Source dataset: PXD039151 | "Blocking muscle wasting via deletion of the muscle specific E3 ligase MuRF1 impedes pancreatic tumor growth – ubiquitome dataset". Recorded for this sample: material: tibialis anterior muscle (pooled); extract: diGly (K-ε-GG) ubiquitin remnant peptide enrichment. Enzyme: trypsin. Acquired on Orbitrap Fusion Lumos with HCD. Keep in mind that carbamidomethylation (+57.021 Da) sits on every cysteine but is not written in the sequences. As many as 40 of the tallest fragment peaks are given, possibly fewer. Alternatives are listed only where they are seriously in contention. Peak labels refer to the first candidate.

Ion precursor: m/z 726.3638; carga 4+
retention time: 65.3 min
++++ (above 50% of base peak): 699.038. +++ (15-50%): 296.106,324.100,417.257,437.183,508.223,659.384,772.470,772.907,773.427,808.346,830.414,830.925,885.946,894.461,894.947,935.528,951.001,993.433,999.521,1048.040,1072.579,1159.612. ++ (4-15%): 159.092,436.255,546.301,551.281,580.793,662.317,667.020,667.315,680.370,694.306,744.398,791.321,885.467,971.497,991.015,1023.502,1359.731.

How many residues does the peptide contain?
A total of 24 residues.

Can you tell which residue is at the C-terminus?
That is arginine (R).

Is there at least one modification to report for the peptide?
Modified: yes (a diglycine remnant of ubiquitin on K23).

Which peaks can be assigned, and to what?
159.092 -> W immonium, 296.106 -> a2, 324.100 -> b2, 417.257 -> y2, 436.255 -> int(PPLQ), 437.183 -> b3, 508.223 -> b4, 546.301 -> y3, 551.281 -> int(PPLQD), 659.384 -> y4, 680.370 -> y10^2, 694.306 -> b5, 699.038 -> y18^3, 744.398 -> y12^2, 772.470 -> y5, 772.907 -> y13^2, 791.321 -> b6-17, 808.346 -> b6, 830.414 -> y14^2, 885.467 -> y15-18^2, 885.946 -> y15-17^2, 894.461 -> y15^2, 935.528 -> y6, 951.001 -> y16^2, 991.015 -> y17-17^2, 999.521 -> y17^2, 1048.040 -> y18^2, 1072.579 -> y7, 1159.612 -> y8, 1359.731 -> y10

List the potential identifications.
1. CYLAWNPPLQDGGASISHYIIEK(gg)R: confident

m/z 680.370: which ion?
The ion y10^2 gives the peak at m/z 680.370; it corresponds to the last 10 residues (SISHYIIEKR), charge 2+.

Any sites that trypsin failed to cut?
No site was missed.

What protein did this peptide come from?
Titin (Ttn, A2ASS6), residues 26608 to 26631.